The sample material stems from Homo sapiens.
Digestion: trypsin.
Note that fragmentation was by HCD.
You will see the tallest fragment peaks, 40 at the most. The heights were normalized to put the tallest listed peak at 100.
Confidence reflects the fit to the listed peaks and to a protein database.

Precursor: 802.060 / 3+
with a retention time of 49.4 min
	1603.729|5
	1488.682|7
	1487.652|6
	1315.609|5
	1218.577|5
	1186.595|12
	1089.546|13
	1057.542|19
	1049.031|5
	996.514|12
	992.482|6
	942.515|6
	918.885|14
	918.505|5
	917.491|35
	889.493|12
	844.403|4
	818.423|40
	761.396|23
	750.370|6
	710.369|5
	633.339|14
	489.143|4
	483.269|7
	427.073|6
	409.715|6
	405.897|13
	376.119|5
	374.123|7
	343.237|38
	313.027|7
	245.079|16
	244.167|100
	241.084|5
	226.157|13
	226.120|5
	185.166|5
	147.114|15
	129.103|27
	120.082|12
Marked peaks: y2 at 244.17 | y3 at 343.24 | y1-H2O at 129.10 | y9 at 1057.54 | y1 at 147.11 | y2-H2O at 226.16 | y10 at 1186.60 | immonium F at 120.08 | int. DEE at 374.12 | y8 at 942.52 | y13 at 1487.65 | y11 at 1315.61
Proposed peptides:
#1 RKVTFQGVGDEEDEDEIIVPK via the M+1 peak - 0.60
#2 RKVTFQ(+0.98)GVGDEEDEDEIIVPK - 0.25
A deamidated peptide is hard to tell from a heavier isotope of the unmodified one.
Source protein: CD2 antigen cytoplasmic tail-binding protein 2 (CD2BP2, O95400)
Location: 4-24
Protein's organism: Homo sapiens
Precursor neutral mass: 2403.158 Da (M+1 peak)